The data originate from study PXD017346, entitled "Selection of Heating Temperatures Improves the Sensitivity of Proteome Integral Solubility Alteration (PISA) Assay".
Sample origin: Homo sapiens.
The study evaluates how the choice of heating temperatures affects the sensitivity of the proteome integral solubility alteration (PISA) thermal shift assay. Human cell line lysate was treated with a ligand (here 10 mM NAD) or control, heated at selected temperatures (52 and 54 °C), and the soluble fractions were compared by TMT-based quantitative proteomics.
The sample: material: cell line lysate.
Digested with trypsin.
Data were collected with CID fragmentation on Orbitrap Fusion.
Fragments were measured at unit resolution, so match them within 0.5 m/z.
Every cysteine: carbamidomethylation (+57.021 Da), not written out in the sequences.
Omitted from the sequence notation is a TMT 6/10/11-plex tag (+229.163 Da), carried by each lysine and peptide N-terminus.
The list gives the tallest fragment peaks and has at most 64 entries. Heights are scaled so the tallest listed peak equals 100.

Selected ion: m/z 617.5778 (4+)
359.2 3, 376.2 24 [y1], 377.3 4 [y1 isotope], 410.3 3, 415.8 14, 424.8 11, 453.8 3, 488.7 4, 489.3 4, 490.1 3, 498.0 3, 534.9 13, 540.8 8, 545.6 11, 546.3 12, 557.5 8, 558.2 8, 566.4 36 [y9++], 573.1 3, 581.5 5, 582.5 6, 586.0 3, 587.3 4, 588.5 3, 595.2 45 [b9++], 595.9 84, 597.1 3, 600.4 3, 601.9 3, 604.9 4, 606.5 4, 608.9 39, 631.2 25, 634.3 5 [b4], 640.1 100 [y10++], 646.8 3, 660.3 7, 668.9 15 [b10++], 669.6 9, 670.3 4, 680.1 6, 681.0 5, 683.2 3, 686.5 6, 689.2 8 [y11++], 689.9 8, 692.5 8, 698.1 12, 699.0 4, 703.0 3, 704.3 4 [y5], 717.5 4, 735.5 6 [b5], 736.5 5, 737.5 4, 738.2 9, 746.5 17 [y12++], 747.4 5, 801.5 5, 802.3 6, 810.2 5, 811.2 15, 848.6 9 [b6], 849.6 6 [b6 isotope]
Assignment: IGSFTIQNVFPQSDGDS(-18.01)SK
Match confidence: long shot
Other possibilities: IGSFTIQNVFPQSDGDSS(-18.01)K [long shot]; IGSFTIQNVFPQSDGD(-18.01)SSK [long shot]; IGSFTIQNVFPQSD(-18.01)GDSSK [long shot]
Protein's organism: Homo sapiens